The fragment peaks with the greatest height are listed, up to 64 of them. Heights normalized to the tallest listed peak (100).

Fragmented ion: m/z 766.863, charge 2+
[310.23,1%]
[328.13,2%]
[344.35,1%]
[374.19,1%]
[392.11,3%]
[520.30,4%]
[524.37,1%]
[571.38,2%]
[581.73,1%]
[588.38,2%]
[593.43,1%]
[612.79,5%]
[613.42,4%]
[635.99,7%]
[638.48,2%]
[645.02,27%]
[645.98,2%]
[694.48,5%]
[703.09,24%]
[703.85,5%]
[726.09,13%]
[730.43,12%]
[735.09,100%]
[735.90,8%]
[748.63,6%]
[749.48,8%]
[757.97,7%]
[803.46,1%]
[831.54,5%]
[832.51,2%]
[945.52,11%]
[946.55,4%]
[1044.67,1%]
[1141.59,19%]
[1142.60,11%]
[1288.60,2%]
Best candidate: M[Oxidation]PM[Oxidation]PVNTPLGSNSR (confidence 99%)
Formula: C62H105N19O22S2 | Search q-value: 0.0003 | Precursor neutral mass: 1531.711 Da | Order not fixed by the main ion series: M1-P2, P4-V5, P8-L9, G10-R14
Ions assigned: 374.19 b3-H2O+, 392.11 b3+, 520.30 y5+, 588.38 b5+, 635.99 y12-H2O++, 645.02 y12++, 730.43 y7+, 757.97 prec-H2O++, 803.46 b7+, 831.54 y8+, 832.51 y8+ 13C, 945.52 y9+, 946.55 y9+ 13C, 1141.59 y11+, 1142.60 y11+ 13C

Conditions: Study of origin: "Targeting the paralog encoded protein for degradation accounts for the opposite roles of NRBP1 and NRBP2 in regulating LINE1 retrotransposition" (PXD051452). Taxon: Homo sapiens. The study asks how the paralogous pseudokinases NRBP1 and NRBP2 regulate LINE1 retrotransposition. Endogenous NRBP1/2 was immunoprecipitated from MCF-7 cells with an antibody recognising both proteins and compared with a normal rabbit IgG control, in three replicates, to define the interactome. Conditions of this sample: strain: MCF-7; material: cells; extract: immunoprecipitate, in-gel trypsin digest. Enzyme used for proteolysis: trypsin. Fragment masses are of low resolution, good to about 0.5 m/z.